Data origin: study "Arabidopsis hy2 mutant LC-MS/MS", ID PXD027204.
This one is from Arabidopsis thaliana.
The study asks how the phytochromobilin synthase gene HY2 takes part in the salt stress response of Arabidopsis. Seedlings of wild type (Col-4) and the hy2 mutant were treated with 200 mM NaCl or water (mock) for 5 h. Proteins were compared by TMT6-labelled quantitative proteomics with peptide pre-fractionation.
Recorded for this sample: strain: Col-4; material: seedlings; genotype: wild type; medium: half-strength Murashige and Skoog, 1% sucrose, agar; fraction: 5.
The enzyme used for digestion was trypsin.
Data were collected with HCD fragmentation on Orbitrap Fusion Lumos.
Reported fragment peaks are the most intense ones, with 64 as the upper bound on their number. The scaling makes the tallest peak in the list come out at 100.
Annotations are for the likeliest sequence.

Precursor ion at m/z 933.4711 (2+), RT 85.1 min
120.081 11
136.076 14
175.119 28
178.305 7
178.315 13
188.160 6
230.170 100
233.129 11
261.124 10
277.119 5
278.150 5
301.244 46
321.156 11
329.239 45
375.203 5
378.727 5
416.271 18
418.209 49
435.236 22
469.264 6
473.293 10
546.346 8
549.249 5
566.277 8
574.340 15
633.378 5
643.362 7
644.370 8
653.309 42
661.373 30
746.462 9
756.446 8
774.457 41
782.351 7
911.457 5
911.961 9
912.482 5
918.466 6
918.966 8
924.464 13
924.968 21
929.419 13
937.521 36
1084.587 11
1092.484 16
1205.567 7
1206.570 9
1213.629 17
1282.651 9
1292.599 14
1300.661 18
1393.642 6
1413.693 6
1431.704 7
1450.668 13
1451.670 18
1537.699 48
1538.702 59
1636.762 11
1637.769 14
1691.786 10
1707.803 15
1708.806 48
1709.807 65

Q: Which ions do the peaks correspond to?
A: 120.081 (Imm-F) | 136.076 (Imm-Y) | 175.119 (y1) | 230.170 (tag ion) | 233.129 (int PY-28) | 261.124 (int PY) | 277.119 (int FE) | 301.244 (a1) | 321.156 (y2-17) | 329.239 (b1) | 416.271 (b2) | 418.209 (y3-17) | 435.236 (y3) | 473.293 (b3) | 546.346 (a4) | 549.249 (y4-17) | 566.277 (y4) | 574.340 (b4) | 633.378 (a5) | 643.362 (b5-18) | 653.309 (y5) | 661.373 (b5) | 746.462 (a6) | 756.446 (b6-18) | 774.457 (b6) | 782.351 (y6) | 924.464 (precursor-18^2+) | 924.968 (precursor-18^2+ isotope) | 929.419 (y7) | 937.521 (b7) | 1084.587 (b8) | 1092.484 (y8) | 1205.567 (y9) | 1206.570 (y9 isotope) | 1213.629 (b9) | 1282.651 (b10-18) | 1292.599 (y10) | 1300.661 (b10) | 1393.642 (y11) | 1413.693 (b11-18) | 1431.704 (b11) | 1450.668 (y12) | 1451.670 (y12 isotope) | 1537.699 (y13) | 1538.702 (y13 isotope)

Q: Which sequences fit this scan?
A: [+229.1629]-VSGTSIYFESMPYR (near certain)

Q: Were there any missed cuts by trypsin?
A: No, none.